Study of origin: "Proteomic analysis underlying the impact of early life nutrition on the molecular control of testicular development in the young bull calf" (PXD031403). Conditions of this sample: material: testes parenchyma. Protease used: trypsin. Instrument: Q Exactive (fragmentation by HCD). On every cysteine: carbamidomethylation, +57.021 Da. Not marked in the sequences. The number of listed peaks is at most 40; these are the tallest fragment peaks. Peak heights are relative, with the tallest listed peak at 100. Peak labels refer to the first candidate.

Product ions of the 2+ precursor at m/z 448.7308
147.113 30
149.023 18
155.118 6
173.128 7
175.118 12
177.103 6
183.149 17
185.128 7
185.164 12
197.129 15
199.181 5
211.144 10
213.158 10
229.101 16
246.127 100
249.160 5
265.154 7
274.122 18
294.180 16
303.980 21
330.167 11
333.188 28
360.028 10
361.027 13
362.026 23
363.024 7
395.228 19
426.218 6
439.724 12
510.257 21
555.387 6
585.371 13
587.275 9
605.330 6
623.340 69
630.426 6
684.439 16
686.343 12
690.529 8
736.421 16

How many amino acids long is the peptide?
It contains 7 residues.

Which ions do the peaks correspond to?
147.11 -> y(1) +K, 294.18 -> y(2) +F, 395.23 -> y(3) +T, 510.26 -> y(4) +D, 623.34 -> y(5) +L, 736.42 -> y(6) +L, 274.12 -> b(2) +CL, 605.33 -> y(5)-H2O, 246.13 -> a(2), 439.72 -> precursor-H2O 2+, 330.17 -> LDT internal

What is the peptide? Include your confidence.
CLLDTFK
Reliability: 99%
Lower-ranked matches: none close

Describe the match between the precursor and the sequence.
theoretical_mz=448.7309; error=-0.3 ppm.

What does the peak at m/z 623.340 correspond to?
You are looking at y(5) at m/z 623.340, which corresponds to the last 5 residues (LDTFK), charge 1+.